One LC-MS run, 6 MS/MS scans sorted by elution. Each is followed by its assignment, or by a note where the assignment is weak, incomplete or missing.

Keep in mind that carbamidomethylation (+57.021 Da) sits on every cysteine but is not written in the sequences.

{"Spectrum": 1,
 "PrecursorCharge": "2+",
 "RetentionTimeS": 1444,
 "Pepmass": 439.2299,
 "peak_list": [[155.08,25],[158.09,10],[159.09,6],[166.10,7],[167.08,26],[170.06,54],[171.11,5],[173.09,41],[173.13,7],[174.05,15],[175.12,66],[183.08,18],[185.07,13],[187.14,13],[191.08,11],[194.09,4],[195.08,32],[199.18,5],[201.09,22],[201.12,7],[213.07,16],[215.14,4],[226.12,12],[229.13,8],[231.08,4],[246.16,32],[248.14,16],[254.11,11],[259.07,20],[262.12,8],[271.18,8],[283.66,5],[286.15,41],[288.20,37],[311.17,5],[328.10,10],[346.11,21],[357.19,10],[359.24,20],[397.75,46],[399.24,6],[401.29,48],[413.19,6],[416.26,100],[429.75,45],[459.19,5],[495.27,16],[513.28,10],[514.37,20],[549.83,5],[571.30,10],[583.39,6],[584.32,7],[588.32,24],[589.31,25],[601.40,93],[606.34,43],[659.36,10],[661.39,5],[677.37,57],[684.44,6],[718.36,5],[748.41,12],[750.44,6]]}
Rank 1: EAAW[Trp->Kynurenin]GLAR
Est. probability: 0.90
Monoisotopic mass: 876.4454 Da
Intensity explained: 37%
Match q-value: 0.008
Observed mass: 876.445 Da
Marked peaks:
y1-17: 158.09
immonium W: 159.09
a2: 173.09
y1: 175.12
b2-18: 183.08
b2: 201.09
y2-17: 229.13
y2: 246.16
b3-18: 254.11
y3: 359.24
y4-17: 399.24
y4: 416.26
y5-17: 589.31
y5: 606.34
y6: 677.37
y7: 748.41

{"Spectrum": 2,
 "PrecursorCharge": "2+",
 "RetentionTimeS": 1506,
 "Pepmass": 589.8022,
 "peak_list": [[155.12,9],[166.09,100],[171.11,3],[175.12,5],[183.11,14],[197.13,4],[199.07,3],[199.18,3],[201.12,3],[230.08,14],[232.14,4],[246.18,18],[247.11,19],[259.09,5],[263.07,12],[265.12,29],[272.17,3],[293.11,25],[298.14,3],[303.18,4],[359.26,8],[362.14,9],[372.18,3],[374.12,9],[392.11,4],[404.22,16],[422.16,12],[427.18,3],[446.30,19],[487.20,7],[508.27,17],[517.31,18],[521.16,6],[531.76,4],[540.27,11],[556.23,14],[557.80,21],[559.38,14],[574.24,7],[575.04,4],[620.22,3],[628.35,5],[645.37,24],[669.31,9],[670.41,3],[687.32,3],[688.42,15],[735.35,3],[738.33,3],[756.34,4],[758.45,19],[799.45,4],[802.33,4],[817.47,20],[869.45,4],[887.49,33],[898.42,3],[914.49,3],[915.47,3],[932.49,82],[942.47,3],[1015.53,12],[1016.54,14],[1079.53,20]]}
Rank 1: VM[Oxidation]DEELSIVK
Est. probability: 0.75
Observed mass: 1177.590 Da
Marked peaks:
b2-64: 183.11
y2: 246.18
b2: 247.11
b3-64: 298.14
y3: 359.26
b3: 362.14
internal-EEL: 372.18
internal-DEE: 374.12
internal-M[Oxidation]DE: 392.11
b4-64: 427.18
y4: 446.30
internal-DEEL: 487.20
y9-64(2+): 508.27
internal-M[Oxidation]DEE: 521.16
y9(2+): 540.27
b5-64: 556.23
precursor-64(2+): 557.80
y5: 559.38
b5: 620.22
b6-64: 669.31
y6-18: 670.41
y6: 688.42
b7-64: 756.34
y7-18: 799.45
b7-18: 802.33
y7: 817.47
y8-18: 914.49
y8-17: 915.47
y8: 932.49
y9-64: 1015.53
y9-64 M+1: 1016.54
y9: 1079.53

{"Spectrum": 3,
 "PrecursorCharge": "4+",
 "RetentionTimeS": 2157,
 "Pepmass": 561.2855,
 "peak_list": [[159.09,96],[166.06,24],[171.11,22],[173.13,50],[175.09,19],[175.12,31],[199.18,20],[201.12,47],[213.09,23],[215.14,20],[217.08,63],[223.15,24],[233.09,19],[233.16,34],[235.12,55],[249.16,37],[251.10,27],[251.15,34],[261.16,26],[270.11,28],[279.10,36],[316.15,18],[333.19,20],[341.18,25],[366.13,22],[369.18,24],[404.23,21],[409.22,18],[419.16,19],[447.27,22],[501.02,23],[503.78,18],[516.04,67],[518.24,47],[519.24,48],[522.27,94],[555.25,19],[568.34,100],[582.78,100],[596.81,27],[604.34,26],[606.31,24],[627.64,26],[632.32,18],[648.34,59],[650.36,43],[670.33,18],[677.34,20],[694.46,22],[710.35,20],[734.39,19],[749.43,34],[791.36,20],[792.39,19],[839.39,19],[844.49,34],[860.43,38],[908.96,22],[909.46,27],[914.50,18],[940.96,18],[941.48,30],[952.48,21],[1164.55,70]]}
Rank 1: HLPVSNISEVPDLEDEYRK picked at isotope +2
Est. probability: 0.90
Monoisotopic mass: 2239.1121 Da
Intensity explained: 18%
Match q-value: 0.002
Observed mass: 2241.113 Da (M+2 peak)
Marked peaks:
a2: 223.15
b2: 251.15
b4: 447.27
y9(2+): 582.78
y10(2+): 632.32
b6: 648.34
y5: 710.35
y6: 839.39
y7: 952.48
y9: 1164.55

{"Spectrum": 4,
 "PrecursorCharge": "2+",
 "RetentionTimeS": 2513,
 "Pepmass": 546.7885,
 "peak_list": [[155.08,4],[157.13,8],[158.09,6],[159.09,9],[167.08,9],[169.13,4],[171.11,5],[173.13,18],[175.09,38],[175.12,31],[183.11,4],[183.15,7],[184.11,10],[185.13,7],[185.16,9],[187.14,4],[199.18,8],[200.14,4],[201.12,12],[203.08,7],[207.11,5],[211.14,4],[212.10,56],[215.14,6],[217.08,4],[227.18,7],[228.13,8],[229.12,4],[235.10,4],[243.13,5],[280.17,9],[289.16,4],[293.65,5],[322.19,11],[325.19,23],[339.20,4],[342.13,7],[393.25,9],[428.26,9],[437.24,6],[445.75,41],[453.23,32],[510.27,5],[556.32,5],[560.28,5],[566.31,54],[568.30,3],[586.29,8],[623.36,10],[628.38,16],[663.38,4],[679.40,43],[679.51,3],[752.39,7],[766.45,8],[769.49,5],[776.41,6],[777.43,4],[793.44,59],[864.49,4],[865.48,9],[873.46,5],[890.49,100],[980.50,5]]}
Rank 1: AMPNILMFR
Est. probability: 0.99
Monoisotopic mass: 1091.5620 Da
Intensity explained: 66%
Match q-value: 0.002
Observed mass: 1091.562 Da
Marked peaks:
y1-17: 158.09
a2: 175.09
y1: 175.12
internal-PN-28: 184.11
internal-IL-28: 199.18
internal-NI-28: 200.14
b2: 203.08
internal-PN: 212.10
internal-IL: 227.18
internal-NI: 228.13
y2: 322.19
internal-PNI: 325.19
y7-17(2+): 437.24
y7(2+): 445.75
y3: 453.23
y4: 566.31
y5: 679.40
y6-17: 776.41
y6: 793.44
y7-17: 873.46
y7: 890.49

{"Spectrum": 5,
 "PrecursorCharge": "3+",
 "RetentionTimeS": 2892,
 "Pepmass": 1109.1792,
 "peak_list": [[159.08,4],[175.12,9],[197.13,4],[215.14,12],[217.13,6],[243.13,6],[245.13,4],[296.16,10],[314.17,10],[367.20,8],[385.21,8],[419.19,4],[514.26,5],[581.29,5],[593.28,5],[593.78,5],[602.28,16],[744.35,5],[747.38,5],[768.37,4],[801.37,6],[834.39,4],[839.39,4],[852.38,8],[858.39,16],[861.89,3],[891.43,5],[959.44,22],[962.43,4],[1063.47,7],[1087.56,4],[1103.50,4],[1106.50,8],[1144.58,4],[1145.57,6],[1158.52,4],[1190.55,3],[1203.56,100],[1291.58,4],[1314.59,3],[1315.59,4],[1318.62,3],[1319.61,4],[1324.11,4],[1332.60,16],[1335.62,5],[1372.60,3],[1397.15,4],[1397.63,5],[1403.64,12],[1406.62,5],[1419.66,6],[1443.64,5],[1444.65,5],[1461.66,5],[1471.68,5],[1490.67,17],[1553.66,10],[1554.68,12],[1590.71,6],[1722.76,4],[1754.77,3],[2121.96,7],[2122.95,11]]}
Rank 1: EIAAFFGQ[Deamidated]TSHETTGGSLSAEPFTGGYCFVR
Est. probability: 0.55
Could also be: EIAAFFGQTSHETTGGSLSAEPFTGGYCFVR picked at isotope +1 - 0.35
The extra dalton could be deamidation or an isotope peak.
Observed mass: 3324.516 Da
Marked peaks (top candidate):
internal-TG: 159.08
y1: 175.12
a2: 215.14
internal-PF-28: 217.13
b2: 243.13
internal-PF: 245.13
b3-18: 296.16
b3: 314.17
b4-18: 367.20
b4: 385.21
b5-18: 514.26
y4: 581.29
y10-18(2+): 593.28
y10-17(2+): 593.78
y10(2+): 602.28
y5: 744.35
y6: 801.37
y7: 858.39
b17(2+): 861.89
y8: 959.44
precursor-17(3+): 1103.50
y9: 1106.50
b11: 1190.55
y10: 1203.56
b26(2+): 1291.58
y11-18: 1314.59
y11-17: 1315.59
y25(2+): 1324.11
y11: 1332.60
y26(2+): 1397.63
y12: 1403.64
y13: 1490.67
b17: 1722.76
b21: 2122.95

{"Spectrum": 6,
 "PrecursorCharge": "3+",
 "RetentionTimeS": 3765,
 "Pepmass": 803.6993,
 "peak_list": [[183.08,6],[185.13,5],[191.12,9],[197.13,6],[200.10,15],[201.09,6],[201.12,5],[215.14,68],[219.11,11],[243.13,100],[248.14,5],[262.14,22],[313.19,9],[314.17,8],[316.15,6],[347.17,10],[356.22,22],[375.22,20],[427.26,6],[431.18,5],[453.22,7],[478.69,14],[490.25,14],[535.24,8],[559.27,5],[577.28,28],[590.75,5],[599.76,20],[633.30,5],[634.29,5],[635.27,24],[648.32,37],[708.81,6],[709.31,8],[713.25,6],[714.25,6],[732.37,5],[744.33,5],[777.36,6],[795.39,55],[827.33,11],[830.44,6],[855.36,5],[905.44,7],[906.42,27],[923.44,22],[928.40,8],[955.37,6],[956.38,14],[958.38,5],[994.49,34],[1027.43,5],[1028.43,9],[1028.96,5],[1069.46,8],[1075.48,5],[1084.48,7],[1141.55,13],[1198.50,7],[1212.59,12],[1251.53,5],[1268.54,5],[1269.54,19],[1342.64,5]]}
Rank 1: LELAQFAELEAFAQFASDLDK plus an iron(III) ion in place of three protons (+52.911 Da), site not determined
Est. probability: 0.90
Observed mass: 2408.076 Da
Marked peaks:
internal-EA-18: 183.08
internal-LA: 185.13
internal-FA-28: 191.12
internal-AQ: 200.10
internal-EA: 201.09
a2: 215.14
internal-FA: 219.11
b2: 243.13
y2: 262.14
internal-LAQ: 313.19
internal-ELA: 314.17
y6-17(2+): 316.15
internal-AQF: 347.17
b3: 356.22
y3: 375.22
b4: 427.26
internal-SDLD: 431.18
y8-18(2+): 453.22
y4: 490.25
y5-18: 559.27
y5: 577.28
y6: 648.32
y7: 795.39
y8-18: 905.44
y8-17: 906.42
y8: 923.44
b8: 955.37
y9: 994.49
y18(2+): 1027.43
y19-17(2+): 1075.48
y10: 1141.55
y11: 1212.59
b11: 1268.54

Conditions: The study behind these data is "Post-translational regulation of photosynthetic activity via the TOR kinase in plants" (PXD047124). Species of origin: Nicotiana benthamiana. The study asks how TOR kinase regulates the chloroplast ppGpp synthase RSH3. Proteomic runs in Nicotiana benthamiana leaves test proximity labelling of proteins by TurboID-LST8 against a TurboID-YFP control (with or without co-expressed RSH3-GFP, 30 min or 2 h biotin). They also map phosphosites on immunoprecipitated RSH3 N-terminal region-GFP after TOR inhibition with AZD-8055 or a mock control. Agroinfiltrated leaves; biotin-labelled proteins enriched on streptavidin beads, or GFP-fusions immunoprecipitated with anti-GFP nanobody beads; on-bead or S-trap trypsin digestion; C18 nanoLC, Q Exactive Plus positive mode, top-10 DDA. The sample: material: leaf; treatment: biotin labelling; time: 30 min; extract: streptavidin enrichment of biotinylated proteins. Proteolysis was carried out with trypsin. Fragmented using HCD.